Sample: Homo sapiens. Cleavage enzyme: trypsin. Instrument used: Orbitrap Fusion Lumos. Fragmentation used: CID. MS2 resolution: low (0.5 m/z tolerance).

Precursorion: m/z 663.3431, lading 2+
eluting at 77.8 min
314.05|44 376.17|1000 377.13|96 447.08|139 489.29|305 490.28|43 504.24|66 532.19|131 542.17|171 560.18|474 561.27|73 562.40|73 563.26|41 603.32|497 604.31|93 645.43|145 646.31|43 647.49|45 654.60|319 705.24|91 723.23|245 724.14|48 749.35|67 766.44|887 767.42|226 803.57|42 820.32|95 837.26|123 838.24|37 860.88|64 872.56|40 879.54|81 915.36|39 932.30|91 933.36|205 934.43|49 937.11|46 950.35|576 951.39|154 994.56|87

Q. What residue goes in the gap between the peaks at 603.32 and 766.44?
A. Delta = 163.12; match: tyrosine (Y) (residue mass 163.06).

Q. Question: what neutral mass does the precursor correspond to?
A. 1324.672 Da, found by subtracting 1.00728 from the m/z and multiplying the difference by 2.

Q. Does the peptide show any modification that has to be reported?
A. Yes, list a TMT 6/10/11-plex tag on K9.

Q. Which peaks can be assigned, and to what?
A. 376.17: y1 +K(+229.16) | 489.29: y2 +L | 603.32: y3 +N | 766.44: y4 +Y | 879.54: y5 +I | 994.56: y6 +D | 562.40: y7^2 +E | 447.08: b4 | 560.18: b5 +I | 723.23: b6 +Y | 837.26: b7 +N | 950.35: b8 +L | 749.35: y4-NH3 | 314.05: b3-H2O | 542.17: b5-H2O | 705.24: b6-H2O | 820.32: b7-NH3 | 932.30: b8-H2O | 933.36: b8-NH3 | 532.19: a5 | 654.60: precursor-H2O^2 | 377.13: y1 isotope | 490.28: y2 isotope | 561.27: b5 isotope | 604.31: y3 isotope | 724.14: b6 isotope | 767.42: y4 isotope | 838.24: b7 isotope | 934.43: b8-NH3 isotope | 951.39: b8 isotope

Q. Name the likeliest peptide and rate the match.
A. DSEDIYNLK(+229.16) 99%

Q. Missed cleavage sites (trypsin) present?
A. None.

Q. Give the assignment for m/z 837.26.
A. The annotation at m/z 837.26 is b7, which stands for the first 7 residues (DSEDIYN), charge 1+.

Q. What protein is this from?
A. Carboxymethylenebutenolidase homolog (CMBL, Q96DG6), residues 160 to 168.

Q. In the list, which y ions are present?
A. y1, y2, y3, y4, y5, y6 and y7.